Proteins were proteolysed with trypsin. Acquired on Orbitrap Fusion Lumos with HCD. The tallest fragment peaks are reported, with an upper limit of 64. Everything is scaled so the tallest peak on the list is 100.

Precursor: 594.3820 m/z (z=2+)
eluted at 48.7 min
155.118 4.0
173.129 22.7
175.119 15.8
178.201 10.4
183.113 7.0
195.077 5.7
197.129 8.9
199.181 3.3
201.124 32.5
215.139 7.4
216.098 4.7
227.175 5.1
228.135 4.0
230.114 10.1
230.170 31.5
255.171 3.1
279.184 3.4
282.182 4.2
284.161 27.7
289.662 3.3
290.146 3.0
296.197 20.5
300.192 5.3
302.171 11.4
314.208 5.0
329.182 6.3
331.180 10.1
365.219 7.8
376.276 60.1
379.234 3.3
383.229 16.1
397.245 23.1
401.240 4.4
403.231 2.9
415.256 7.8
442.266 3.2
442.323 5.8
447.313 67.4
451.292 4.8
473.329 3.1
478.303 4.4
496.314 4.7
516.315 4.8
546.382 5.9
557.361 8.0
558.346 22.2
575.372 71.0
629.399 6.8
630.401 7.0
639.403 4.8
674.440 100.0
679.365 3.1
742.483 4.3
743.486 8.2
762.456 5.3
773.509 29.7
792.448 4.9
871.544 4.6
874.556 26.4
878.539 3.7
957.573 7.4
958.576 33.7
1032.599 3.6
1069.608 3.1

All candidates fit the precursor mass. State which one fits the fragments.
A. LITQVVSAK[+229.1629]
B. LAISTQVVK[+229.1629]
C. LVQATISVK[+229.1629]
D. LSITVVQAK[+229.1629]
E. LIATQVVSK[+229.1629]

D, i.e. LSITVVQAK[+229.1629].

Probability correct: 0.99
Assigned peaks: 173.129 = a2, 183.113 = b2-H2O, 197.129 = internal-IT-H2O, 201.124 = b2, 215.139 = internal-IT, 228.135 = internal-VQ, 230.170 = intact tag, 282.182 = internal-TVV-H2O, 284.161 = internal-SIT-H2O, 296.197 = b3-H2O, 300.192 = internal-TVV, 302.171 = internal-SIT, 314.208 = b3, 376.276 = y1, 397.245 = b4-H2O, 401.240 = internal-SITV, 415.256 = b4, 447.313 = y2, 496.314 = b5-H2O, 557.361 = y3-H2O, 558.346 = y3-NH3, 575.372 = y3, 674.440 = y4, 773.509 = y5, 874.556 = y6